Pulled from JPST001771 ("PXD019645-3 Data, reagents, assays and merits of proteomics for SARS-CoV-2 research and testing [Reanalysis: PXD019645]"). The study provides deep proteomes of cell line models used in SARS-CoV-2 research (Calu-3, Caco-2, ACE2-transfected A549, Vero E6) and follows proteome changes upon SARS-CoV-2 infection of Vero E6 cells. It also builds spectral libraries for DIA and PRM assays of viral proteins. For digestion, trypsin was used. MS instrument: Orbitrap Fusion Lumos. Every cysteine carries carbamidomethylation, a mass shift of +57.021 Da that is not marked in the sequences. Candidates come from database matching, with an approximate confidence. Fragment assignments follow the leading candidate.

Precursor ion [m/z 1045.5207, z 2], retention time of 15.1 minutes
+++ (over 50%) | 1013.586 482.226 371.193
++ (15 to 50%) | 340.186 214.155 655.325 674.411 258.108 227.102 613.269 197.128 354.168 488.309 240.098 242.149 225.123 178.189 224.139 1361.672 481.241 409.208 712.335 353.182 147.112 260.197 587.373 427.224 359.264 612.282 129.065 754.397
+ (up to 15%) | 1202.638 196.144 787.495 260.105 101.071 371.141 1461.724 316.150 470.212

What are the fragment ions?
{"y(1) +K": 147.11, "y(2) +L": 260.20, "y(3) +V": 359.26, "y(4) +E": 488.31, "y(5) +V": 587.37, "y(6) +S": 674.41, "y(7) +I": 787.50, "y(9) +PE": 1013.59, "y(12) +CGM": 1361.67, "b(2) +QL": 242.15, "b(3) +E": 371.19, "b(2)-H2O": 224.14, "b(2)-NH3": 225.12, "b(3)-H2O": 353.18, "b(3)-NH3": 354.17, "b(4)-H2O": 481.24, "b(4)-NH3": 482.23, "b(5)-H2O": 612.28, "b(5)-NH3": 613.27, "b(6)-NH3": 712.34, "a(1)": 101.07, "a(2)": 214.16, "internal PE": 227.10, "internal EQ-H2O": 240.10, "internal EQ": 258.11, "internal QM": 260.11, "internal SVE": 316.15, "internal PEI": 340.19, "internal PEISVE": 655.33}

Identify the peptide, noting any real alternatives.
{"QLEQMVCGMPEISVEVLK": "99%"}

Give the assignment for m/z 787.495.
What appears at m/z 787.495 is y(7), namely the last 7 residues (ISVEVLK), charge 1+.

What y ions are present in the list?
y1, y2, y3, y4, y5, y6, y7, y9 and y12.